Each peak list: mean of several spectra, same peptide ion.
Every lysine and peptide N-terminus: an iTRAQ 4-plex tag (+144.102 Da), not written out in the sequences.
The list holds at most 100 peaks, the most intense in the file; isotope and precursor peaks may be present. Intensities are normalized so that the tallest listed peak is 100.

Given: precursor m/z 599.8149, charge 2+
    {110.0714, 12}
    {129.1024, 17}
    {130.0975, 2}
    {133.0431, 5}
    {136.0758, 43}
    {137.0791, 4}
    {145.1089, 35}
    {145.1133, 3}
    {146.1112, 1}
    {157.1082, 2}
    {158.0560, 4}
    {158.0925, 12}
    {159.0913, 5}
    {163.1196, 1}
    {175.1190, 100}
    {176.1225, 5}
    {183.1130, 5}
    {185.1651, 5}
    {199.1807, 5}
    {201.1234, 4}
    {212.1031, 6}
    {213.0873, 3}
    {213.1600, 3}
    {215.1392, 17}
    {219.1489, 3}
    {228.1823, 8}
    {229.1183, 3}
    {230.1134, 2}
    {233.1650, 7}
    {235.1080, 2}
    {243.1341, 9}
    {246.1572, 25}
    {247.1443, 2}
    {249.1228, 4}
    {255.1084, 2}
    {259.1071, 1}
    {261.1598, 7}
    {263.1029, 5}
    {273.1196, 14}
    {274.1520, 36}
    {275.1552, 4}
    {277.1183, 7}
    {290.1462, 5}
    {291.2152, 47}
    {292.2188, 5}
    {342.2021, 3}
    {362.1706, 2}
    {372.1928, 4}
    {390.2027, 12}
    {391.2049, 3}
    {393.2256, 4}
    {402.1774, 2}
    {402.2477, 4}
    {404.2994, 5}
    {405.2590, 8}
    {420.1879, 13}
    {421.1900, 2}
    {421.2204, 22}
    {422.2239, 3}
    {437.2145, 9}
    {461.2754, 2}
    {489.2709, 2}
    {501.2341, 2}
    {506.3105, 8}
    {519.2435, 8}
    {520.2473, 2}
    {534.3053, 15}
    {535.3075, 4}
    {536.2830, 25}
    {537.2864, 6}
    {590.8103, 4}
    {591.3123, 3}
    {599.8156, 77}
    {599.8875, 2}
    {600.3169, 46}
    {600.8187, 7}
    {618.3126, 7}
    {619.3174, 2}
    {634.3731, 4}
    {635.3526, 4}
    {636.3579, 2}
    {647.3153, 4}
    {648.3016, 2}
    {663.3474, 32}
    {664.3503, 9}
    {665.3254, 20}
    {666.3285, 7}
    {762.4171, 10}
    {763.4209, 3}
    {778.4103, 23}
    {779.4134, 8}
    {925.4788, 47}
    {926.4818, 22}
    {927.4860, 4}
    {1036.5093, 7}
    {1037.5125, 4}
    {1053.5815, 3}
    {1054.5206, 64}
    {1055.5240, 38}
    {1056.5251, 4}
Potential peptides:
- EFLEVFDR [firm, 99%]
Mods: only the fixed ones
Calculated monoisotopic mass: 1197.6152 Da
Intensity explained: 67%
Peak annotations:
  145.1089 cleaved tag
  146.1112 cleaved tag 13C
  157.1082 y1-H2O
  158.0925 y1-NH3
  175.1190 y1
  176.1225 y1 13C
  201.1234 int(EV-CO)
  215.1392 int(LE-CO)
  219.1489 int(VF-CO)
  229.1183 int(EV)
  233.1650 int(FL-CO)
  235.1080 int(FD-CO)
  243.1341 int(LE)
  246.1572 a1
  247.1443 int(VF)
  261.1598 int(FL)
  263.1029 int(FD)
  273.1196 y2-NH3
  274.1520 b1
  275.1552 b1 13C
  290.1462 y2
  342.2021 int(LEV)
  362.1706 int(VFD)
  372.1928 int(FLE-H2O)
  390.2027 int(FLE)
  391.2049 int(FLE) 13C
  393.2256 a2
  420.1879 y3-NH3
  421.1900 y3-NH3 13C
  421.2204 b2
  422.2239 b2 13C
  437.2145 y3
  489.2709 int(FLEV)
  506.3105 a3
  534.3053 b3
  535.3075 b3 13C
  536.2830 y4
  537.2864 y4 13C
  590.8103 prec-H2O 2+
  591.3123 prec-H2O 2+ 13C
  599.8156 prec 2+
  600.3169 prec 2+ 13C
  600.8187 prec 2+ 13C2
  635.3526 a4
  636.3579 a4 13C
  647.3153 y5-H2O
  648.3016 y5-NH3
  663.3474 b4
  664.3503 b4 13C
  665.3254 y5
  666.3285 y5 13C
  762.4171 b5
  763.4209 b5 13C
  778.4103 y6
  779.4134 y6 13C
  925.4788 y7
  926.4818 y7 13C
  927.4860 y7 13C2

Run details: The sample was sourced from Plasmodium falciparum. Fragmented using HCD.